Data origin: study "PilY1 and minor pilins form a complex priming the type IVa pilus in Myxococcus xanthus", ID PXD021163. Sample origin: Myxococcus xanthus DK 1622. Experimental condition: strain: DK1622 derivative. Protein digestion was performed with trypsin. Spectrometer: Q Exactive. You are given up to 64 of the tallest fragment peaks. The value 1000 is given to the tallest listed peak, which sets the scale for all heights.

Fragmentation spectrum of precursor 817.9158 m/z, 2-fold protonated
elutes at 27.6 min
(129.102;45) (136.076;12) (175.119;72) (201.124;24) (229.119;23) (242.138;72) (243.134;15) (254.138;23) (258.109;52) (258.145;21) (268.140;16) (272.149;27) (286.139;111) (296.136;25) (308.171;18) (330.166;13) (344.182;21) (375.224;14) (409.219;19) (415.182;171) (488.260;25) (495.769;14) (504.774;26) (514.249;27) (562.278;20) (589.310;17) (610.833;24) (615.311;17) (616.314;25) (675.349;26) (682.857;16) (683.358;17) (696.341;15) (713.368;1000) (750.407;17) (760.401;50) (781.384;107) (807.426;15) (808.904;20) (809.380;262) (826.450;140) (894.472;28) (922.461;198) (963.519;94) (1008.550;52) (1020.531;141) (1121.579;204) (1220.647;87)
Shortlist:
  DGLEVTGHIPGAGGAQR [almost certain]
Modifications: none
Explained intensity: 86%
Bonds covered: 11 of 16
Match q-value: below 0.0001
Protein: TonB-dependent receptor (MXAN_6579, Q1CY23)
Residues whose order the peaks leave open: G2-L3, G11-A12, G13-Q16
Peak annotations: y1 175.119 | internal-VT 201.124 | internal-EV 229.119 | internal-LE 243.134 | a3 258.145 | b3 286.139 | internal-TGH 296.136 | internal-GHI 308.171 | internal-EVT 330.166 | internal-TGHI 409.219 | b4 415.182 | y5 488.260 | b5 514.249 | y13++ 610.833 | y7 616.314 | y14++ 675.349 | y8-NH3 696.341 | y8 713.368 | y16++ 760.401 | a8 781.384 | precursor-H2O++ 808.904 | b8 809.380 | y9 826.450 | a9 894.472 | b9 922.461 | y10 963.519 | y11 1020.531 | y12 1121.579 | y13 1220.647